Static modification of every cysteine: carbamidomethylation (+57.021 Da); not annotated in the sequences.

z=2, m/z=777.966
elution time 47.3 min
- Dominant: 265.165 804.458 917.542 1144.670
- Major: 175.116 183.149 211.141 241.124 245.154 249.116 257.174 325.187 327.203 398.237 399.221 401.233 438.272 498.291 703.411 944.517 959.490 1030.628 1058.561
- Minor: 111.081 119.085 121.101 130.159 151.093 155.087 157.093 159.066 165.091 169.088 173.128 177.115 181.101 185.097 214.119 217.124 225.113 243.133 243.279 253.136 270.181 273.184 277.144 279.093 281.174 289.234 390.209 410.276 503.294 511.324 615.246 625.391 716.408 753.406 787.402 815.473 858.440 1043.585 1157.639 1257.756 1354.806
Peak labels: 175.12 [y1], 390.21 [y3], 503.29 [y4], 703.41 [y6], 804.46 [y7], 917.54 [y8], 1030.63 [y9], 1144.67 [y10], 1257.76 [y11], 1354.81 [y12], 173.13 [a2], 270.18 [a3], 325.19 [internal PLN], 438.27 [internal LPLN]
Proposed peptide: SLPLNILTSILSQR
ID confidence: firm
Lower-ranked matches: none found
Modifications: none
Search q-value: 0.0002
Source protein: Peptidase C14 caspase domain-containing protein (LOC112282172, A0A2K1L8T7)
Location: 542-555
Observed mass: 1553.917 Da
Stretches of unproven order: S1-L2, S9-I10, S12-Q13

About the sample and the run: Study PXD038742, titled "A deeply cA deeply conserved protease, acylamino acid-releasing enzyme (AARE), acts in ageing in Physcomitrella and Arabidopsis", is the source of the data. Experimental condition: organism: Physcomitrella patens. The digesting enzyme was trypsin. The spectra were recorded on Q Exactive.